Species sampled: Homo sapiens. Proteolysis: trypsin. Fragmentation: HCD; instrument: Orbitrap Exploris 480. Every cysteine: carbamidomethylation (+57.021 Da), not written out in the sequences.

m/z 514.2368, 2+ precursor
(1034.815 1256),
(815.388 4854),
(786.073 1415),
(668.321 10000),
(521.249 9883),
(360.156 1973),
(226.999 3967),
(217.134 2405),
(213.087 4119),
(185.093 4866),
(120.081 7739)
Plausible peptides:
#1 DPFFGGMTR, 90%
Modified residues: none | Theoretical neutral mass: 1026.4593 Da | Error: -0.2 ppm | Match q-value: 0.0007 | Taxon: Homo sapiens | Observed mass: 1026.459 Da | Order not fixed by the main ion series: D1-P2, G5-R9
Peak identities:
521.249: y5
668.321: y6
815.388: y7
213.087: b2
360.156: b3
185.093: a2
120.081: immonium F